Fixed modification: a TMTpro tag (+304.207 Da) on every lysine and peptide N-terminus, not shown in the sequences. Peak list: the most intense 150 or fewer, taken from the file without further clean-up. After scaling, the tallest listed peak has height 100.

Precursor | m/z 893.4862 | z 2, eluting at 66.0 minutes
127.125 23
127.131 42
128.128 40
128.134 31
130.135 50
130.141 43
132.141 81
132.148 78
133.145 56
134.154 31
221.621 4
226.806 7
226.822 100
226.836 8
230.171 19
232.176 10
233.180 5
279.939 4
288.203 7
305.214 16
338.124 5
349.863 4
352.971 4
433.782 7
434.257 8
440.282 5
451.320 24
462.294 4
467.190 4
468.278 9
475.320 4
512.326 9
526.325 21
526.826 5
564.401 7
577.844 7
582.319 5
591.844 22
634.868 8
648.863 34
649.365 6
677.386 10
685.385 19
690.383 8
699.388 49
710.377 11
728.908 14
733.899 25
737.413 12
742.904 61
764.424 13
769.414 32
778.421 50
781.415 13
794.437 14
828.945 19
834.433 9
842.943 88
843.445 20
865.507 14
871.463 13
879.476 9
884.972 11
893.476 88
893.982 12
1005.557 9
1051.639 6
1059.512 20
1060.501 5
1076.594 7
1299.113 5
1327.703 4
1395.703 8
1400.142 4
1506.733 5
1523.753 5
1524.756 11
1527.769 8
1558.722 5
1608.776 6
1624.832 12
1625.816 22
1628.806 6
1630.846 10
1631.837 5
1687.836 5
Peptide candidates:
#1 YNQAYDYLK 0.90
Mods: only the fixed ones | Calculated mass: 1784.9594 Da | Intensity explained: 37% | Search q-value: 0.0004
Peak labels: 127.125 -> reporter, 127.131 -> reporter, 128.128 -> reporter, 128.134 -> reporter, 130.135 -> reporter, 130.141 -> reporter, 132.141 -> reporter, 132.148 -> reporter, 133.145 -> reporter, 134.154 -> reporter, 305.214 -> intact tag, 440.282 -> a1, 451.320 -> y1, 468.278 -> b1, 564.401 -> y2, 582.319 -> b2, 710.377 -> b3, 781.415 -> b4, 884.972 -> prec-NH3^2, 1005.557 -> y5, 1059.512 -> b6, 1076.594 -> y6

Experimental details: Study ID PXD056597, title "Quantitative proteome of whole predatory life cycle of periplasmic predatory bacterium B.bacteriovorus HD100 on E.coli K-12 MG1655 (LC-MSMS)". The sample was prepared from Bdellovibrio bacteriovorus HD100. Sample details: strain: HD100 and K-12 MG1655; material: cell pellet; genotype: wild type; medium: Ca/HEPES buffer. The proteins underwent trypsin digestion. What were the spectra measured on? Orbitrap Fusion Lumos.